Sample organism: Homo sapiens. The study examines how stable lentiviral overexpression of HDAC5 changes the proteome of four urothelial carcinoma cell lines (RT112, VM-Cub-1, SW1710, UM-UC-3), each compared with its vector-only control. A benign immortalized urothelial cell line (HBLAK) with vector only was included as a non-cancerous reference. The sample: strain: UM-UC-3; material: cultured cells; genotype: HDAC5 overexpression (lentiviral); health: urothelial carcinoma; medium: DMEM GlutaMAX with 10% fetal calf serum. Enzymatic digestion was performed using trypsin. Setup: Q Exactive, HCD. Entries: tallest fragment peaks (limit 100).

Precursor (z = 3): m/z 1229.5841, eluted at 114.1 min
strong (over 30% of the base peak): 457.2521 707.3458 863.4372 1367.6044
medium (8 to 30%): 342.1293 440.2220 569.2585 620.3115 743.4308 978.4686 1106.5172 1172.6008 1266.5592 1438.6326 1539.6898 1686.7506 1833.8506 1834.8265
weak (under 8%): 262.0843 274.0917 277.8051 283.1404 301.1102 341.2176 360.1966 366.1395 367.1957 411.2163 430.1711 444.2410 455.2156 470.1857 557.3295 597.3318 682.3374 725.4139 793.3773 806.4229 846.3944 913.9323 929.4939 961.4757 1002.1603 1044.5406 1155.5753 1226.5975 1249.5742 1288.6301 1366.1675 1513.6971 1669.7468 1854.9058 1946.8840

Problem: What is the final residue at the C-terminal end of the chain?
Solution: R, that is, arginine.

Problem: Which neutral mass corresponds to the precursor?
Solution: From (m/z − 1.00728) × 3 we get 3685.730 Da.

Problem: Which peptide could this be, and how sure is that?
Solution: SKVELSVWDQPEDLNLFFTATC[Carbamidomethyl]QDGVSYPGQR
Est. probability: 99%

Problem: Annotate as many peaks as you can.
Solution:
- internal-TC[Carbamidomethyl], 262.08
- internal-PGQ, 283.14
- internal-LNL, 341.22
- internal-PED, 342.13
- y3, 360.20
- internal-WDQ, 430.17
- y4-NH3, 440.22
- b4, 444.24
- internal-PEDL, 455.22
- y4, 457.25
- internal-DQPE, 470.19
- b5, 557.33
- internal-PEDLN, 569.26
- y5, 620.31
- internal-PEDLNL, 682.34
- y6, 707.35
- b7-H2O, 725.41
- b7, 743.43
- y7, 806.42
- y8-NH3, 846.39
- y8, 863.44
- b8, 929.49
- y9, 978.47
- b9, 1044.54
- y10, 1106.52
- b10-NH3, 1155.58
- b10, 1172.60
- y22-NH3++, 1249.57
- y11, 1266.56
- y12, 1367.60
- y13, 1438.63
- b13, 1513.70
- y14, 1539.69
- y15-NH3, 1669.75
- y15, 1686.75
- y16, 1833.85
- y17, 1946.88

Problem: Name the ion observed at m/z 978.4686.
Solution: m/z 978.4686 is y9: the last 9 residues (DGVSYPGQR), charge 1+.

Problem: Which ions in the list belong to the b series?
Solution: b4, b5, b7, b8, b9, b10 and b13.